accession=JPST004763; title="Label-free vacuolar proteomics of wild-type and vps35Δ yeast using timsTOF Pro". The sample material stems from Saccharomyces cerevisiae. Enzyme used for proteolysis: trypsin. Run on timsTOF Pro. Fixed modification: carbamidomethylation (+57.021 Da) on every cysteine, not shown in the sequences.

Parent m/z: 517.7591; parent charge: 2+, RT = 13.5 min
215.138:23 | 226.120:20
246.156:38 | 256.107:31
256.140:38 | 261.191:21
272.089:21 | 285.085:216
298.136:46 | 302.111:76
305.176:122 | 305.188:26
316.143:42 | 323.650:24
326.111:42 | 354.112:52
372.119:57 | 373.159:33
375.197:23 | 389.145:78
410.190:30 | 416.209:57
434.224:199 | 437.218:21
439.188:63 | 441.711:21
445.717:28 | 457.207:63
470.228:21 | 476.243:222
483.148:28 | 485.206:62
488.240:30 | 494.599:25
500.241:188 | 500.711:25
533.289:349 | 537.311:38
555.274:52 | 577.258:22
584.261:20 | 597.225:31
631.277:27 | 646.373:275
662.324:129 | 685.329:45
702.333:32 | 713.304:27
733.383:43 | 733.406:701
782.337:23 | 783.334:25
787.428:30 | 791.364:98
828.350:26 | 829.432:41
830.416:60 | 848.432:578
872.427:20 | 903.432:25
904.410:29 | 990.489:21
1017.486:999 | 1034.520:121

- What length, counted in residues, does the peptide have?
  9 amino acid residues.

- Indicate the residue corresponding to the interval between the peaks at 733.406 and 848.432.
  The distance between the peaks is 115.026, which fits the residue mass of aspartate (D), 115.027.

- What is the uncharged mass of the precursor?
  M = (m/z − 1.00728) × 2 = 1033.504 Da.

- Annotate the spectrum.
  305.176 y3, 434.224 y4, 533.289 y5, 646.373 y6, 733.406 y7, 848.432 y8, 302.111 b2, 389.145 b3, 416.209 y4-18, 830.416 y8-18

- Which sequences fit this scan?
  #1 WDSLVESAK: 99%

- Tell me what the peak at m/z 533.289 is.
  Ion: y5. m/z: 533.289. Corresponds to the last 5 residues (VESAK), charge 1+.